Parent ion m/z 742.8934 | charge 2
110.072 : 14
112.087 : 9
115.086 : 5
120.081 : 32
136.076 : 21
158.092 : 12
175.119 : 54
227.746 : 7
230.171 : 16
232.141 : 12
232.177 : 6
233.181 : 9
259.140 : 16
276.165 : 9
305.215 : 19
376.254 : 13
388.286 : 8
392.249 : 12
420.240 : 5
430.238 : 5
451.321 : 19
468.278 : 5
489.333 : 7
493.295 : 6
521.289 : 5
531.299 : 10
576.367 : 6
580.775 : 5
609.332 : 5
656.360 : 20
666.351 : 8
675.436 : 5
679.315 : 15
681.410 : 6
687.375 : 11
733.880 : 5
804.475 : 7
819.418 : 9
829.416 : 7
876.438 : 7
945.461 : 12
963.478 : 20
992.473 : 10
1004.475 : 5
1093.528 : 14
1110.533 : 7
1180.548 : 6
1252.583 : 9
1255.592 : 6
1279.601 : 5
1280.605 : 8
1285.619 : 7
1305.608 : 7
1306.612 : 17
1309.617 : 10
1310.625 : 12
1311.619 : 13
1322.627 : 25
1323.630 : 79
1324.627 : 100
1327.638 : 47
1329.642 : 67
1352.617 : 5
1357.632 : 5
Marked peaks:
immonium R-NH3: 112.087
immonium F: 120.081
immonium Y: 136.076
y1-NH3: 158.092
y1: 175.119
y2-NH3: 259.140
y2: 276.165
tag ion: 305.215
b1: 392.249
b2: 493.295
y5: 609.332
b3: 656.360
y6: 666.351
parent-H2O^2: 733.880
b4: 819.418
y7: 829.416
b5: 876.438
b6-H2O: 945.461
b6: 963.478
y8: 992.473
y9: 1093.528
b7: 1110.533
Best hit: [TMTpro]-STYYGSFVTR
Confidence: high, 99%
Modified residues: a TMTpro tag on the N-terminus
Calculated monoisotopic mass: 1483.7632 Da
Bonds covered: 9 of 9
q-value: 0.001
Source protein: Eukaryotic translation initiation factor 3 subunit H (EIF3H, O15372)
Taxon: Homo sapiens
Residues the ladder does not order: none

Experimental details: Derived from Homo sapiens. Recorded for this sample: material: cells. The proteins underwent trypsin digestion. The method of fragmentation was HCD.